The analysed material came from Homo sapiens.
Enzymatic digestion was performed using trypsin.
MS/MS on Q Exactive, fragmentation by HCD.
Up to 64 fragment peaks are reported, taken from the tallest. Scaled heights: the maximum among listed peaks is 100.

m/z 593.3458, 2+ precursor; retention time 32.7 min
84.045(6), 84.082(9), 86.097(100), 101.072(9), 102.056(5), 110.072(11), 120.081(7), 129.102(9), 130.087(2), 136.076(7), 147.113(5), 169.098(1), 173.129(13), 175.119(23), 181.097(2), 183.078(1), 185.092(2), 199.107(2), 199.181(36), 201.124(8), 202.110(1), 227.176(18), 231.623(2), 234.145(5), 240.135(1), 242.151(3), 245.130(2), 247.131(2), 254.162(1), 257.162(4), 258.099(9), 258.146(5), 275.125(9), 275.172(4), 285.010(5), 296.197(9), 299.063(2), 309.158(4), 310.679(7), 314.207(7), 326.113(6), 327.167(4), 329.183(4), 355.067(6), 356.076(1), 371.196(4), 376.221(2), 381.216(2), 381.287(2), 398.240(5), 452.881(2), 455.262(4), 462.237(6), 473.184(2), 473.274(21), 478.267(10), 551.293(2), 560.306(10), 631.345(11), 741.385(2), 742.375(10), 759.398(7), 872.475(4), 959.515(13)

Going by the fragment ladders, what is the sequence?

The neutral mass of the precursor (m/z 593.3458, 2+) is 1184.677 Da.

Series: y; read from: C-terminus; start: water plus a proton (19.018):
y1 147.113: +128.095 = K
y2 275.172: +128.059 = Q
y3 376.221: +101.049 = T
y4 473.274: +97.053 = P
y5 560.306: +87.032 = S
y6 631.345: +71.039 = A
y7 759.398: +128.053 = Q
y8 872.475: +113.077 = L/I
y9 959.515: +87.040 = S
Last y -> MH+ (whole peptide): 226.17 = possibly L/I + L/I

b series, N-terminal end first, starting from the mass of a proton (1.007):
b2 227.176: +226.169 = possibly L/I + L/I
b3 314.207: +87.031 = S

These steps get as far as {226.169}SLQASPTQK, leaving the gaps open. Mass does not tell L from I, so L stands for either.

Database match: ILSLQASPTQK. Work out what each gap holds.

Gap 226.169 -> IL (226.168)
Its calculated mass is 1184.676 Da, and the precursor gives 1184.677.

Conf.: almost certain
Peaks accounted for: 147.113 is y1 | 275.172 is y2 | 376.221 is y3 | 473.274 is y4 | 560.306 is y5 | 631.345 is y6 | 759.398 is y7 | 872.475 is y8 | 959.515 is y9 | 227.176 is b2 | 314.207 is b3 | 129.102 is y1-H2O | 130.087 is y1-NH3 | 257.162 is y2-H2O | 258.146 is y2-NH3 | 455.262 is y4-H2O | 741.385 is y7-H2O | 742.375 is y7-NH3 | 371.196 is y7-H2O++ | 296.197 is b3-H2O | 199.181 is a2 | 173.129 is internal LS-CO | 181.097 is internal PT-H2O | 185.092 is internal SP | 199.107 is internal PT | 201.124 is internal LS | 242.151 is internal LQ | 309.158 is internal PTQ-H2O | 327.167 is internal PTQ | 329.183 is internal SLQ | 84.045 is Q-NH3 immonium | 84.082 is K-NH3 immonium | 86.097 is L/I immonium | 101.072 is Q immonium